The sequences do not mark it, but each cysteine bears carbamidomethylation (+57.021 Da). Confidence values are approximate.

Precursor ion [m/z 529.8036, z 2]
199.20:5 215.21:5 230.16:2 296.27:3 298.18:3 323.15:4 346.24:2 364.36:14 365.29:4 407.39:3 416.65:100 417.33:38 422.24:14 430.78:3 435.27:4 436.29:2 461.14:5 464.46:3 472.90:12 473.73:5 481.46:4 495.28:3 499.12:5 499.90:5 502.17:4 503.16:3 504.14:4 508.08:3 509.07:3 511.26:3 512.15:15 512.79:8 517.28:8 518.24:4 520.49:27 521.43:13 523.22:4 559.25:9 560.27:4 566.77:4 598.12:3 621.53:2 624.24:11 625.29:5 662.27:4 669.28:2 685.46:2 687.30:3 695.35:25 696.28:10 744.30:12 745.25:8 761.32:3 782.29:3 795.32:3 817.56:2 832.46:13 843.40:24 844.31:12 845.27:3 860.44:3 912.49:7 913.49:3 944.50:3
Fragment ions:
416.65 y7^2
695.35 y6
364.36 b3
832.46 y7
624.24 y5
696.28 y6 isotope
912.49 b8
625.29 y5 isotope
199.20 a2
435.27 b4
365.29 b3 isotope
913.49 b8 isotope
795.32 b7-H2O
685.46 b6
346.24 b3-H2O
Candidate sequences: {"LLHAYSQVK": 0.99}
PTMs: none | Chemical formula: C49H79N13O13 | Mass error: +0.6 ppm | Backbone bonds with an ion: 5 of 8 | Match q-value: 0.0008 | Source protein: aldehyde dehydrogenase (NAD(+)) (KP509_20G031600, A0A8T2SG27) | Location: 322-330

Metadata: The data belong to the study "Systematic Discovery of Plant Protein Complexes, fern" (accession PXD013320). The sample was sourced from Ceratopteris richardii. Recorded for this sample: run type: fraction series; material: frond extract; extract: native extract, size exclusion chromatography. Peptides were produced with trypsin as the protease. Spectrometer: Orbitrap Fusion. Fragment m/z values are accurate only to about 0.5.